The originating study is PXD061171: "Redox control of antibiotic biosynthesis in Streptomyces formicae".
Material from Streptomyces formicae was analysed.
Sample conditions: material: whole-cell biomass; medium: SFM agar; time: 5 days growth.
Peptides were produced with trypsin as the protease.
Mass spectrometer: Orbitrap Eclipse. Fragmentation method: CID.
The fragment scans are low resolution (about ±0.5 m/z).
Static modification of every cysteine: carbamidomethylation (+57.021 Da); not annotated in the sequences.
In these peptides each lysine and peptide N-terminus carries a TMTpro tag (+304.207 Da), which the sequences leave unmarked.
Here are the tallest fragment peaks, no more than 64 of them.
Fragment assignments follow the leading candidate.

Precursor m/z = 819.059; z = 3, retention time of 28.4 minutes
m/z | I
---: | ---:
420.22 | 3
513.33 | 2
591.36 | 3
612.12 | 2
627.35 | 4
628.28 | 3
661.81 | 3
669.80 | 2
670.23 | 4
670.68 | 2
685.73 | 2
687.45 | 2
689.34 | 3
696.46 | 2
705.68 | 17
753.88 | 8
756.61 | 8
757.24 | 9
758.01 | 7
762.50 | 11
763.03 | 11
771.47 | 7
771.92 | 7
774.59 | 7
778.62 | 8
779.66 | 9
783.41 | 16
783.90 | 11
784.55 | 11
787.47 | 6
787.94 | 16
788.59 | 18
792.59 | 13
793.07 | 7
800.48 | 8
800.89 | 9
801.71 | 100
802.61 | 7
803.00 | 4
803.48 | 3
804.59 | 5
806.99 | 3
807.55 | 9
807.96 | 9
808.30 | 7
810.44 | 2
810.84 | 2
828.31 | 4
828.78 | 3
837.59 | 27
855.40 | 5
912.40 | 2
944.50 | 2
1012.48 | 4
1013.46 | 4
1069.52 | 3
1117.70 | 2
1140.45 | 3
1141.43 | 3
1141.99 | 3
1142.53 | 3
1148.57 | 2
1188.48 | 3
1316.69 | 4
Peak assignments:
- y5, 513.33
- y6 +N, 627.35
- y8 +GV, 783.41
- y10 +TQ, 1012.48
- y11 +Q, 1140.45
- y15^2+, 756.61
- b1 +D, 420.22
- b3 +NG, 591.36
- b6 +PQQ, 944.50
Top hit: DNGPQQGDAQQTQGVNGHGSR (90%)
Mods: only the fixed ones | Calculated mass: 2454.1557 Da | Neutral mass: 2454.155 Da